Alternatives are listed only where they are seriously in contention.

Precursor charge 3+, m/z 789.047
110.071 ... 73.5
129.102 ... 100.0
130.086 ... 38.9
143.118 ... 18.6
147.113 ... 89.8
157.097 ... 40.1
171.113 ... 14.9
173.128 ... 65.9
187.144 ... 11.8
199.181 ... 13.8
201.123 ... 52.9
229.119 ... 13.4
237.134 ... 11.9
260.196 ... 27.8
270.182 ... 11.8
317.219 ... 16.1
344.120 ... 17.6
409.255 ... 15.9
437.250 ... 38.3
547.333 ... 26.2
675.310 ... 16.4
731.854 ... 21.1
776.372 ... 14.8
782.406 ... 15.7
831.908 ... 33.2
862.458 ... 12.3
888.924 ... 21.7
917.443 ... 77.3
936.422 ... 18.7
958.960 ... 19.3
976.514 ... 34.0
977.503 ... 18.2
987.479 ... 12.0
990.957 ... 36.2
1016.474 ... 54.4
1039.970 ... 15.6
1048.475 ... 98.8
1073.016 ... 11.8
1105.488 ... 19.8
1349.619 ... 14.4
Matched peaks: 147.113 y1, 317.219 y3, 776.372 y8, 936.422 y9, 1349.619 y13, 675.310 y13^2, 731.854 y14^2, 831.908 y16^2, 888.924 y17^2, 917.443 y18^2, 990.957 y19^2, 1048.475 y20^2, 157.097 b2, 270.182 b3, 130.086 y1-NH3, 958.960 y19-CH4SO^2, 1016.474 y20-CH4SO^2, 1039.970 y20-NH3^2, 129.102 a2, 143.118 internal-AV-CO, 171.113 internal-AV, 173.128 internal-SL-CO, 201.123 internal-SL, 229.119 internal-ID
Match: GVIDM(ox)GNSLIERGAC(cam)AGSEDAVK
Posterior probability: 90%
Other possibilities: none
PTMs: oxidation on M5 and carbamidomethylation on C15
Explained intensity: 71%
Backbone bonds with an ion: 12 of 22
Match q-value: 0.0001
Residues whose order the peaks leave open: G1-V2, S8-L9, E11-A14, A16-D20, A21-V22

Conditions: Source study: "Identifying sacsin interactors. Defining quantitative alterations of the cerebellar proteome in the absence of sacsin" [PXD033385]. The study's record names Homo sapiens and Mus musculus. Experimental condition: strain: C57BL/6; material: cerebellum; genotype: wild type; extract: whole tissue lysate (8 M urea); method: Orbitrap Exploris 480. The peptides come from proteins digested with trypsin. Precursor fragmentation: HCD.